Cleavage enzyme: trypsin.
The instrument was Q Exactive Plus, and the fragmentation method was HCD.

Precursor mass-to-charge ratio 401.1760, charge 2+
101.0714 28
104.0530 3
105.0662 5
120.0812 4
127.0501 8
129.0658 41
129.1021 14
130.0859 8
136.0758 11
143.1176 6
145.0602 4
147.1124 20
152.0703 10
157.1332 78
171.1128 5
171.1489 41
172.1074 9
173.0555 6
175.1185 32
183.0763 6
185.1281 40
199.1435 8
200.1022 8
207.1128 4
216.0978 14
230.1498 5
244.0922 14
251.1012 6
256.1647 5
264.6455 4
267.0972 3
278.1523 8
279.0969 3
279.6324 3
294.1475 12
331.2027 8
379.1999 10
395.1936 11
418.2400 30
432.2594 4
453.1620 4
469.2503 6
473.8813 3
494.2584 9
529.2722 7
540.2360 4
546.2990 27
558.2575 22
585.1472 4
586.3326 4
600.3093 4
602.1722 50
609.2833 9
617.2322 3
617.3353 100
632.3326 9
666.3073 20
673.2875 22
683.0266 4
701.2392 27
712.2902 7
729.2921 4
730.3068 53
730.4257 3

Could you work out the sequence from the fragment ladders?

The neutral mass calculated from the precursor m/z 401.1760 and charge 2+ is 800.337 Da.

y series, reading in from the C-terminus, initial value water plus a proton (19.018):
y1 147.1124: +128.0946 = K
y2 294.1475: +147.0351 = M(+15.99)
y3 395.1936: +101.0461 = T
y4 558.2575: +163.0639 = Y
y5 673.2875: +115.0300 = D
y6 730.3068: +57.0193 = G
Final y -> MH+: 71.04 = A

With a proton (1.007) as the starting point, the b ladder from the N-terminus reads:
b? 129.0658: +128.0585 = tentatively Q, or A + G, order unknown
b? 244.0922: +115.0264 = D

The matched peptide reads AGDYTM(+15.99)K and has a calculated mass of 800.337 Da.

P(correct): 99%
Labelled peaks: 730.3068 y6 | 129.0658 b2 | 101.0714 a2 | 558.2575 y4 | 673.2875 y5 | 666.3073 y6-64 | 147.1124 y1 | 216.0978 a3 | 244.0922 b3 | 129.1021 y1-18 | 294.1475 y2 | 136.0758 imm. Y | 395.1936 y3 | 609.2833 y5-64 | 494.2584 y4-64 | 130.0859 y1-17 | 712.2902 y6-18 | 230.1498 y2-64 | 104.0530 imm. M | 279.6324 y4^2
Likely also present: ALAQSGVR (2+), giving 175.1185 y1 | 185.1281 b2 | 256.1647 b3 | 418.2400 y4 | 546.2990 y5 | 617.3353 y6